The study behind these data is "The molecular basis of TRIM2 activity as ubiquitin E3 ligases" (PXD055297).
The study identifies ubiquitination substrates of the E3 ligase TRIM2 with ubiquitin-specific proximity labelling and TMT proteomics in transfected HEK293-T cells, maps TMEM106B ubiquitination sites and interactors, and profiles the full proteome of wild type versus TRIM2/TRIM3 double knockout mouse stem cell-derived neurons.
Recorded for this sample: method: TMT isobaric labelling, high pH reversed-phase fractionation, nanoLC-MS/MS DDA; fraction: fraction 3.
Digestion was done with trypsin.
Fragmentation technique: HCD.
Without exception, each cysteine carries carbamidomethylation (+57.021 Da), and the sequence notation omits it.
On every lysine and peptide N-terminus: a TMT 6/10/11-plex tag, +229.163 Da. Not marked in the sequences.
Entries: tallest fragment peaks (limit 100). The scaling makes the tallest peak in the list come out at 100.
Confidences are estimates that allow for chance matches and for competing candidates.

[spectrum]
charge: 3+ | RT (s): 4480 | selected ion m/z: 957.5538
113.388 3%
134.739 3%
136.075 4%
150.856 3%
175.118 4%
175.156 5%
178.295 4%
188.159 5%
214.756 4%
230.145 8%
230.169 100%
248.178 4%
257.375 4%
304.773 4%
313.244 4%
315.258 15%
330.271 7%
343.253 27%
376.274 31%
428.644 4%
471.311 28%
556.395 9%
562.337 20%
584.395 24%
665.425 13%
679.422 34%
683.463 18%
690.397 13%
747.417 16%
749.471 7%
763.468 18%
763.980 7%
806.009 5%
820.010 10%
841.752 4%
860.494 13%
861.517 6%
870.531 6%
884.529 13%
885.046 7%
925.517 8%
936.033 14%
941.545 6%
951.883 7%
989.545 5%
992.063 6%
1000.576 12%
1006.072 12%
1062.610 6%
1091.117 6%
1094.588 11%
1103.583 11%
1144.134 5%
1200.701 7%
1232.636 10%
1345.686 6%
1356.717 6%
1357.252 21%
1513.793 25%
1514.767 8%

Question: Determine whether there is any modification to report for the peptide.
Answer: No, nothing to report.

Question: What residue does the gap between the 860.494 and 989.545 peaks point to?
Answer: Observed difference: 129.051. Matching residue: glutamate (E). Residue mass: 129.043.

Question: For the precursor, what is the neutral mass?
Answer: The value is 2869.640 Da, the product of (m/z − 1.00728) and 3.

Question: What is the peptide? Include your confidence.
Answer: LQLVSTEKPALENELGQGEK, almost certain, 99%

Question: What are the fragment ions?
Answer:
  230.169 intact tag
  315.258 a(1)
  343.253 b(1)
  376.274 y(1)
  471.311 b(2)
  556.395 a(3)
  562.337 y(3)
  584.395 b(3)
  679.422 b(8)^2+
  683.463 b(4)
  690.397 y(4)
  747.417 y(5)
  763.468 b(10)^2+
  820.010 b(11)^2+
  860.494 y(6)
  884.529 b(12)^2+
  936.033 y(13)^2+
  941.545 b(13)^2+
  951.883 p-NH3^3+
  989.545 y(7)
  1000.576 b(7)
  1006.072 b(14)^2+
  1062.610 b(15)^2+
  1091.117 b(16)^2+
  1094.588 y(16)^2+
  1103.583 y(8)
  1144.134 y(17)^2+
  1232.636 y(9)
  1513.793 y(12)